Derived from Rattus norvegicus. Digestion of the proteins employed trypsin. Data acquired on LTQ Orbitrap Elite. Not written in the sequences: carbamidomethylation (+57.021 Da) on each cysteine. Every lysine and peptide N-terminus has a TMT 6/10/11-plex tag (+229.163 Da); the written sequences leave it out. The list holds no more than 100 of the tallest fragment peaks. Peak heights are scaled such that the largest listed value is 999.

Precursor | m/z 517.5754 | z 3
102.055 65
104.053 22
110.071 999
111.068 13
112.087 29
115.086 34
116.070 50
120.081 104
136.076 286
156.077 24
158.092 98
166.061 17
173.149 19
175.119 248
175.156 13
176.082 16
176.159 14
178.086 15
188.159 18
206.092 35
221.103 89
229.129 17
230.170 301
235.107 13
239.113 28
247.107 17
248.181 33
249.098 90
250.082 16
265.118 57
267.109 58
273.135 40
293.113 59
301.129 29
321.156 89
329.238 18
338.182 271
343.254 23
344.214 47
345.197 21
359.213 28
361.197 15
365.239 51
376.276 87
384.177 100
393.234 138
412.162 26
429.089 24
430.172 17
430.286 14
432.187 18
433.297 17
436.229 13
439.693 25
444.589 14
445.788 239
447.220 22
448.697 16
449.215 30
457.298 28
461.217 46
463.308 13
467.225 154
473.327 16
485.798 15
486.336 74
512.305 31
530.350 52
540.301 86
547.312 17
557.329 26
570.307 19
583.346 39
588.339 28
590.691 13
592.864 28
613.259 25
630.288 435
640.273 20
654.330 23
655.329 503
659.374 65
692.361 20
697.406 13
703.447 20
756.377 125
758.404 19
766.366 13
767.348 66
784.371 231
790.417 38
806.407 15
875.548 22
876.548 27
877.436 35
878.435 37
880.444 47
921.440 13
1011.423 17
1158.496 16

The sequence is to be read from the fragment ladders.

Precursor m/z = 517.5754, charge = 3+, neutral mass = 1549.704 Da.

y series, C-terminal residue first, counted from water plus a proton (19.018):
y1 175.119: +156.101 = R
y2 338.182: +163.063 = Y
y3 467.225: +129.043 = E
y4 630.288: +163.063 = Y
y5 767.348: +137.060 = H
y7 1011.423: +244.075 = possibly D + E, or M(+15.99) + P (order not shown)
Between the last y ion and the whole peptide (MH+): 539.29 = possibly F + Y, after taking off the terminal +229.16 (order not shown)

The b ladder begins at 1.007 (a proton) and is read from the N-terminus:
b1 393.234: +392.227 = Y with the terminal +229.16
b2 540.301: +147.067 = F
b3 655.329: +115.028 = D
b4 784.371: +129.042 = E

Peptide: YFDEHYEYR | calculated mass: 1549.704 Da.

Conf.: almost certain, 99%
What each peak is: [(102.055, "imm E"), (110.071, "imm H"), (112.087, "imm R-NH3"), (120.081, "imm F"), (136.076, "imm Y"), (158.092, "y1-NH3"), (175.119, "y1"), (230.170, "intact tag"), (239.113, "internal-EH-CO"), (249.098, "internal-EH-H2O"), (265.118, "internal-YE-CO"), (267.109, "internal-EH"), (273.135, "internal-HY-CO"), (293.113, "internal-YE"), (301.129, "internal-HY"), (321.156, "y2-NH3"), (338.182, "y2"), (365.239, "a1"), (384.177, "y5 2+"), (393.234, "b1"), (412.162, "internal-EHY-H2O"), (430.172, "internal-EHY"), (439.693, "y6-H2O 2+"), (448.697, "y6 2+"), (449.215, "y3-H2O"), (461.217, "b5 2+"), (467.225, "y3"), (512.305, "a2"), (540.301, "b2"), (613.259, "y4-NH3"), (630.288, "y4"), (655.329, "b3"), (756.377, "a4"), (766.366, "b4-H2O"), (767.348, "y5"), (784.371, "b4"), (1011.423, "y7")]